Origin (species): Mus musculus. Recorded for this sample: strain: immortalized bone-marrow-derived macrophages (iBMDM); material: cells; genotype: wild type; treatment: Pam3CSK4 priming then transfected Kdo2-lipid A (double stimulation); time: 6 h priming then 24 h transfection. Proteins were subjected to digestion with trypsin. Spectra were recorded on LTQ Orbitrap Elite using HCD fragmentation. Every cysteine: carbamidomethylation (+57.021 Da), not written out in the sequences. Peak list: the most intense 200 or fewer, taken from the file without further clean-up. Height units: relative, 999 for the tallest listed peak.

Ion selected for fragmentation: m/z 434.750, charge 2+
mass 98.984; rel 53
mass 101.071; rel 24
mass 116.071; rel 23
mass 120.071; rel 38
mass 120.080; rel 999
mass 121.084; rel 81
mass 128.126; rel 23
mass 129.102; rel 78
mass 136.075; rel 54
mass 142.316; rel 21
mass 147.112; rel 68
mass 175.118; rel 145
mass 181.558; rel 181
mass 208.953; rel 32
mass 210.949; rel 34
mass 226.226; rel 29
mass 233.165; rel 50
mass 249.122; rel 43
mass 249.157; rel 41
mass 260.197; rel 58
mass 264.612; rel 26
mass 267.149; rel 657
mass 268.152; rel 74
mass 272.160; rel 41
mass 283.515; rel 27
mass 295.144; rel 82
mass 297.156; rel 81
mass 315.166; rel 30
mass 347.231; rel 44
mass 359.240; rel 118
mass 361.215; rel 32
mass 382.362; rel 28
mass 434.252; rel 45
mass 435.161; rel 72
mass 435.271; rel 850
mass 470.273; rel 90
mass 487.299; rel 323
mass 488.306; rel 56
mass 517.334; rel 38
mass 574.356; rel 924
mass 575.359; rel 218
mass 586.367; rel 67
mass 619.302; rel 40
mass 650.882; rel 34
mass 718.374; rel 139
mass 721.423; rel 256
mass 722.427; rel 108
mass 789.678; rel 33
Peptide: FFGGLSIK, 0.99
PTMs: none; Calculated mass: 867.4854 Da; Intensity explained: 57%; Bond coverage: 6 of 7; Neutral mass: 867.485 Da; Order not fixed by the main ion series: G4-L5
Interpreted peaks: 147.112: y(1), 260.197: y(2), 347.231: y(3), 517.334: y(5), 574.356: y(6), 721.423: y(7), 361.215: y(7)^2, 295.144: b(2), 129.102: y(1)-H2O, 267.149: a(2), 315.166: internal GGLS, 120.080: imm(F), 121.084: imm(F) 13C, 268.152: a(2) 13C, 575.359: y(6) 13C, 722.427: y(7) 13C